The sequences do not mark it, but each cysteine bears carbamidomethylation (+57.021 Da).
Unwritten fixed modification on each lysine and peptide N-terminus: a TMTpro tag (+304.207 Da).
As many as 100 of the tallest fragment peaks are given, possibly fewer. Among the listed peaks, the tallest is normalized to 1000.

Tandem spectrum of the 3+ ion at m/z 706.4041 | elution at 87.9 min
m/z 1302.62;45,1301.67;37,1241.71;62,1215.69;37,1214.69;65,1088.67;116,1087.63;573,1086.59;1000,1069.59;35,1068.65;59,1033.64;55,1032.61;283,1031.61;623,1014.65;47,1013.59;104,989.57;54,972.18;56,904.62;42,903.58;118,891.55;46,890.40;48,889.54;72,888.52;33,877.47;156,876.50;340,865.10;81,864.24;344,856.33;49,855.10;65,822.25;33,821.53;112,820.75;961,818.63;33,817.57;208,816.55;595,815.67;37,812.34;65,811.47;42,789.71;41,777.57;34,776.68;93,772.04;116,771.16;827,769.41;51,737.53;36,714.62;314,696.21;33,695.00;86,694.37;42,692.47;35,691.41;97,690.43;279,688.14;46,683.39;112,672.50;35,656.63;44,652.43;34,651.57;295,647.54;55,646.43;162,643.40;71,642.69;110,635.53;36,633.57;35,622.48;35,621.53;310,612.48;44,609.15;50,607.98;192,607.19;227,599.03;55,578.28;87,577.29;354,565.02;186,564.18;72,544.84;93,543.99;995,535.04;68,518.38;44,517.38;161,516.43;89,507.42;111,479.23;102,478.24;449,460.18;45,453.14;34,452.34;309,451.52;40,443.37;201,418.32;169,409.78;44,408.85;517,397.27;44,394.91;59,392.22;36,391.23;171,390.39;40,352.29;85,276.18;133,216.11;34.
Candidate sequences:
  IVEGISQPIWLVSDTR (confidence 99%)
Error: +2.4 ppm | Intensity explained: 77% | Bonds covered: 15 of 15 | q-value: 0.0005 | Source protein: Phosphomevalonate kinase (PMVK, Q15126) | Position in protein: 95-110 | Protein's organism: Homo sapiens | Residues whose order the peaks leave open: none
Matched peaks: y2 = 276.18 | b4++ = 352.29 | a1 = 390.39 | y3 = 391.23 | y3 isotope = 392.22 | b5++ = 408.85 | b1 = 418.32 | b6++ = 452.34 | y4 = 478.24 | y4 isotope = 479.23 | b7++ = 516.43 | b2 = 517.38 | b2 isotope = 518.38 | y9++ = 543.99 | b8++ = 565.02 | y5 = 577.29 | y5 isotope = 578.28 | b9++ = 621.53 | b3 = 646.43 | b3 isotope = 647.54 | y11++ = 651.57 | y6 = 690.43 | y6 isotope = 691.41 | b10++ = 714.62 | b11++ = 771.16 | b5 = 816.55 | b5 isotope = 817.57 | b12++ = 820.75 | b13++ = 864.24 | y7 = 876.50 | y7 isotope = 877.47 | b6 = 903.58 | b6 isotope = 904.62 | b15++ = 972.18 | y8 = 989.57 | b7-H2O = 1013.59 | b7 = 1031.61 | b7 isotope = 1032.61 | y9-H2O = 1068.65 | y9 = 1086.59 | y9 isotope = 1087.63 | y10 = 1214.69 | y10 isotope = 1215.69 | b9 = 1241.71 | y11 = 1301.67

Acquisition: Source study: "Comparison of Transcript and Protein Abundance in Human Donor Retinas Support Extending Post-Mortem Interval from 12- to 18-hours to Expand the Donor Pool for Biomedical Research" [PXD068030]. Organism(s): Homo sapiens. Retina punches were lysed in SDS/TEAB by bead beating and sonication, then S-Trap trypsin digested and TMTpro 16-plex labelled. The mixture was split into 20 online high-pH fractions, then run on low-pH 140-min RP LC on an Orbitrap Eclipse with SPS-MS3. Experimental condition: material: retina (macular punch inferior to fovea); mixed in multiplex: post-mortem interval 12 h and 18 h, 7 donors; fraction: high pH fraction 30% acetonitrile. The digestion used trypsin. MS/MS on Orbitrap Eclipse, fragmentation by CID. The fragment scans are low resolution (about ±0.5 m/z).